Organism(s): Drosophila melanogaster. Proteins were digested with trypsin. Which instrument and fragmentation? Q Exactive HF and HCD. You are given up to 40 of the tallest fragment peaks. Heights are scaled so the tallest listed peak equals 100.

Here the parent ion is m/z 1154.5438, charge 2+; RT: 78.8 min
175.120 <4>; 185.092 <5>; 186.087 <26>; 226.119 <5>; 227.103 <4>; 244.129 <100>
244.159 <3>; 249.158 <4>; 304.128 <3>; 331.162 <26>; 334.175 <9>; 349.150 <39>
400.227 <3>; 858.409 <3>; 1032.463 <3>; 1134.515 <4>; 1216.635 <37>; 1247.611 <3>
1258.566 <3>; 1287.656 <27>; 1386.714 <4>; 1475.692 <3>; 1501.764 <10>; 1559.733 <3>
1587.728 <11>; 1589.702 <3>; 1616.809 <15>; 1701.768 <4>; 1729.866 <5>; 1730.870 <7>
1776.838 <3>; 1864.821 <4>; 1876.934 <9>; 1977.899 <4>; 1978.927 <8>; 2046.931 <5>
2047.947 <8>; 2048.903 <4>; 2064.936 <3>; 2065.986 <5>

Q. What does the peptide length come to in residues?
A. 19 amino acid residues.

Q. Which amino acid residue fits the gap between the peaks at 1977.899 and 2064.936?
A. gap=87.037; residue=serine (S); residue mass=87.032

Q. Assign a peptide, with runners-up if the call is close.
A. ANYIQNELDIFEHNYISPQ
Conf.: secure

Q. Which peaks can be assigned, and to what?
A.
y2: 244.129
y3: 331.162
y7: 858.409
y9: 1134.515
y10: 1247.611
y12: 1475.692
b2: 186.087
b3: 349.150
b13: 1587.728
b14: 1701.768
b15: 1864.821
b16: 1977.899
b17: 2064.936
y2-H2O: 226.119
y2-NH3: 227.103
b17-H2O: 2046.931
b17-NH3: 2047.947
a13: 1559.733
int. SP: 185.092